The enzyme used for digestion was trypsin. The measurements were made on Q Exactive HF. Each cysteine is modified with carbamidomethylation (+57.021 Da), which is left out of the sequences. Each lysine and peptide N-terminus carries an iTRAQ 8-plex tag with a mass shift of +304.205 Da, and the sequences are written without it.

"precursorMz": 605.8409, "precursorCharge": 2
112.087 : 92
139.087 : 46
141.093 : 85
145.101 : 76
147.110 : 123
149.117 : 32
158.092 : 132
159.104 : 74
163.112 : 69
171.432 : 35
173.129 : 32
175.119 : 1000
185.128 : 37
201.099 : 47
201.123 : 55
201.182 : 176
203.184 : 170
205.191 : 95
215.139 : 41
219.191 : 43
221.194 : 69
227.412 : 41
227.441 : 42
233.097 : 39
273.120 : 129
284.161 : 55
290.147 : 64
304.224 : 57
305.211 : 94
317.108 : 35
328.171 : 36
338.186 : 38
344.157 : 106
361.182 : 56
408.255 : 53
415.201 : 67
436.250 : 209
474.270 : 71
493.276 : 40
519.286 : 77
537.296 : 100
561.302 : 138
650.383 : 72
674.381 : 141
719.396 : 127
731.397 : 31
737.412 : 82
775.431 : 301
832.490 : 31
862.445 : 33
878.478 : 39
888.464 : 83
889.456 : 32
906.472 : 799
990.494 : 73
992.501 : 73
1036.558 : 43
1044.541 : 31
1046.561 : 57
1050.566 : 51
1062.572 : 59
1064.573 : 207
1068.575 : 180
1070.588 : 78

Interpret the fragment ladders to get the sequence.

Neutral mass 1209.667 Da (precursor m/z 605.8409, 2+).

The y ladder begins at 19.018 (water plus a proton) and is read from the C-terminus:
y1 175.119: +156.101 = R
y2 290.147: +115.028 = D
y3 361.182: +71.035 = A
y4 474.270: +113.088 = L/I
y5 561.302: +87.032 = S
y6 674.381: +113.079 = L/I
y7 775.431: +101.050 = T
The gap from the last y ion to the whole peptide (MH+) is 435.24, which corresponds to M with the terminal +304.21

b ladder (N-terminus first), start = proton (1.007):
b1 436.250: +435.243 = M with the terminal +304.21
b2 537.296: +101.046 = T
b3 650.383: +113.087 = L/I
b4 737.412: +87.029 = S
b ion 1036.558: +299.146 = a gap (could be L/I + W, in either order)
Interval from the last b ion to the full peptide (MH+ less H2O): 156.11 = R

MTLSLADR is the matched peptide, and its calculated mass is 1209.669 Da. Caveat: nothing in these steps tells L from I.

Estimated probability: 99%
Labelled peaks: 112.087 -> immonium R-NH3; 158.092 -> y1-NH3+; 173.129 -> int(LS-CO); 175.119 -> y1+; 185.128 -> int(LA); 201.123 -> int(LS); 215.139 -> int(TL); 273.120 -> y2-NH3+; 290.147 -> y2+; 305.211 -> whole tag; 344.157 -> y3-NH3+; 361.182 -> y3+; 408.255 -> a1+; 436.250 -> b1+; 474.270 -> y4+; 519.286 -> b2-H2O+; 537.296 -> b2+; 561.302 -> y5+; 650.383 -> b3+; 674.381 -> y6+; 719.396 -> b4-H2O+; 737.412 -> b4+; 775.431 -> y7+; 832.490 -> b5-H2O+; 1036.558 -> b7+